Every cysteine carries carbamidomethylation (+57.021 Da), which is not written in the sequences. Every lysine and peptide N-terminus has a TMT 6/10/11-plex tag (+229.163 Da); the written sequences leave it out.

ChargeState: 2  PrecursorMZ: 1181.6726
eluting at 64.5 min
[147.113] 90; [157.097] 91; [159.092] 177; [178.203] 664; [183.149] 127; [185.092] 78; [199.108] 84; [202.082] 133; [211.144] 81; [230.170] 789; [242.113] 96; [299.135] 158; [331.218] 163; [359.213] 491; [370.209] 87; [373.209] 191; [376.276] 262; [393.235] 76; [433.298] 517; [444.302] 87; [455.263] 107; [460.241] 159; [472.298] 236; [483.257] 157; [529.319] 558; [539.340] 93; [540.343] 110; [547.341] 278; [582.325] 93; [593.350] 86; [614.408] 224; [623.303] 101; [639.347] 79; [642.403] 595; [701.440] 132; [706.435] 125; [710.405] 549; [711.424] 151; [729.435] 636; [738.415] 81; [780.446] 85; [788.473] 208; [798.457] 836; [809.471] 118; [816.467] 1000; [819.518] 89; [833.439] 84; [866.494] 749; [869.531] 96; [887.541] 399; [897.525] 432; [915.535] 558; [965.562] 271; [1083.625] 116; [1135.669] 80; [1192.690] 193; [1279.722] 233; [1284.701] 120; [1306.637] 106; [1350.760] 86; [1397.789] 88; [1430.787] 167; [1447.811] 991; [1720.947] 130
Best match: ELGLSSVPASGGLVGVYNGK (prob. 0.99)
Modifications: only the fixed ones | Formula: C100[13C]8H178N24[15N]2O32 | Theoretical neutral mass: 2361.3310 Da | Error: -0.1 ppm | Explained intensity: 79% | Bond coverage: 19 of 19 | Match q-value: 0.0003 | Taxon: Mus musculus
Peak identities:
[147.113] 90 = unassigned; [157.097] 91 = int(VG); [159.092] 177 = unassigned; [178.203] 664 = unassigned; [183.149] 127 = unassigned; [185.092] 78 = unassigned; [199.108] 84 = unassigned; [202.082] 133 = int(SGG); [211.144] 81 = unassigned; [230.170] 789 = cleaved tag; [242.113] 96 = unassigned; [299.135] 158 = unassigned; [331.218] 163 = a1; [359.213] 491 = b1; [370.209] 87 = unassigned; [373.209] 191 = unassigned; [376.276] 262 = y1; [393.235] 76 = unassigned; [433.298] 517 = y2; [444.302] 87 = a2; [455.263] 107 = unassigned; [460.241] 159 = unassigned; [472.298] 236 = b2; [483.257] 157 = int(PASGGL); [529.319] 558 = b3; [539.340] 93 = unassigned; [540.343] 110 = unassigned; [547.341] 278 = y3; [582.325] 93 = unassigned; [593.350] 86 = unassigned; [614.408] 224 = a4; [623.303] 101 = unassigned; [639.347] 79 = unassigned; [642.403] 595 = b4; [701.440] 132 = a5; [706.435] 125 = unassigned; [710.405] 549 = y4; [711.424] 151 = b5-H2O; [729.435] 636 = b5; [738.415] 81 = unassigned; [780.446] 85 = unassigned; [788.473] 208 = a6; [798.457] 836 = b6-H2O; [809.471] 118 = y5; [816.467] 1000 = b6; [819.518] 89 = unassigned; [833.439] 84 = unassigned; [866.494] 749 = y6; [869.531] 96 = unassigned; [887.541] 399 = a7; [897.525] 432 = b7-H2O; [915.535] 558 = b7; [965.562] 271 = y7; [1083.625] 116 = b9; [1135.669] 80 = y9; [1192.690] 193 = y10; [1279.722] 233 = y11; [1284.701] 120 = b12; [1306.637] 106 = unassigned; [1350.760] 86 = y12; [1397.789] 88 = b13; [1430.787] 167 = y13-NH3; [1447.811] 991 = y13; [1720.947] 130 = y16

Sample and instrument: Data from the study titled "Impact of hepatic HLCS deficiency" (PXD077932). Taxon: Mus musculus. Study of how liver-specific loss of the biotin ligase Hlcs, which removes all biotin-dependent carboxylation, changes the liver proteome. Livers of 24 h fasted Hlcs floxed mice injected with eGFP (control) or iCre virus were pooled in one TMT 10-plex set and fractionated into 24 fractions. The peptides come from proteins digested with trypsin. MS instrument: Orbitrap Fusion Lumos | fragmentation: HCD.